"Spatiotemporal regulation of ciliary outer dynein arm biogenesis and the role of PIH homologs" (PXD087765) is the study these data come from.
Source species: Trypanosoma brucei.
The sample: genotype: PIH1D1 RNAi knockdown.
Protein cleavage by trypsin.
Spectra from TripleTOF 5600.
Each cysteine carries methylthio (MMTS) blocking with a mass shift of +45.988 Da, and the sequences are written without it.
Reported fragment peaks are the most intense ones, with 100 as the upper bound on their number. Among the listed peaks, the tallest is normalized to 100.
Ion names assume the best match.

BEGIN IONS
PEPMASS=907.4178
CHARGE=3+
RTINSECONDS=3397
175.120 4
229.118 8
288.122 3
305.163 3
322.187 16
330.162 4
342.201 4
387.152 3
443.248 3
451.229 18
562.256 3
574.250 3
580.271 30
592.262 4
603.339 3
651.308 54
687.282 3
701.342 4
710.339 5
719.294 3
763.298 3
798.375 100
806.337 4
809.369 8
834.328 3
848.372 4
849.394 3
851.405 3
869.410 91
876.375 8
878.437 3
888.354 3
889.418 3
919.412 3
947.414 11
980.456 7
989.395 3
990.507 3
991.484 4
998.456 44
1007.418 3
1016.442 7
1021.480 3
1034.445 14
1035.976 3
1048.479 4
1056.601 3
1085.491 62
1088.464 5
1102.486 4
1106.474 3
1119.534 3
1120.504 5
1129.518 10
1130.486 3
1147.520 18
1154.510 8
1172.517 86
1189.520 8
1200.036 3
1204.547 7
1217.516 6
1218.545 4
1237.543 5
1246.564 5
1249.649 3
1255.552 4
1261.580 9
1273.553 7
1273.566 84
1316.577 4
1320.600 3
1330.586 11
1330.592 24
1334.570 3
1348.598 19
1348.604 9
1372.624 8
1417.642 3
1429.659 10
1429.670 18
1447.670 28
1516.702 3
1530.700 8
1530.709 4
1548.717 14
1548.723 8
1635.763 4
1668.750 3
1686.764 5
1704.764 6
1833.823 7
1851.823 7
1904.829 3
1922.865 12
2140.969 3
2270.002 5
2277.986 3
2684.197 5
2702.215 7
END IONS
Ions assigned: 175.120 [y1], 229.118 [b2], 288.122 [internal SEA], 305.163 [y2-NH3], 322.187 [y2], 330.162 [internal DLT], 342.201 [b3], 443.248 [b4], 451.229 [y3], 562.256 [y4-H2O], 580.271 [y4], 651.308 [y5], 798.375 [y6], 809.369 [b16-H2O 2+], 848.372 [a7], 851.405 [y7-H2O], 869.410 [y7], 876.375 [b7], 919.412 [a8], 947.414 [b8], 980.456 [y8-H2O], 998.456 [y8], 1016.442 [b9-H2O], 1034.445 [b9], 1085.491 [y9], 1119.534 [a10], 1129.518 [b10-H2O], 1130.486 [y21-H2O 2+], 1147.520 [b10], 1154.510 [y10-H2O], 1172.517 [y10], 1200.036 [b23 2+], 1204.547 [b11], 1237.543 [y23-H2O 2+], 1246.564 [y23 2+], 1255.552 [y11-H2O], 1261.580 [b12], 1273.566 [y11], 1320.600 [a13], 1330.592 [b13-H2O], 1348.604 [b13], 1372.624 [y12], 1429.659 [b14-H2O], 1447.670 [b14], 1516.702 [y14], 1530.709 [b15-H2O], 1548.717 [b15], 1635.763 [b16], 1704.764 [b17-H2O], 1833.823 [b18-H2O], 1851.823 [b18], 1904.829 [b19-H2O], 1922.865 [b19], 2140.969 [b21], 2270.002 [b22], 2277.986 [y21]
Proposed sequence: IDLTCFHASLGGSVTSSEAFAEEFR
P(correct): 0.99
Next best: none
PTMs: only the fixed ones
Formula: C118H178N30O40S2
Calculated monoisotopic mass: 2719.2258 Da
Mass error: +2.1 ppm
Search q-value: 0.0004
Species: Trypanosoma brucei
Residues whose order the peaks leave open: I1-D2, C5-H7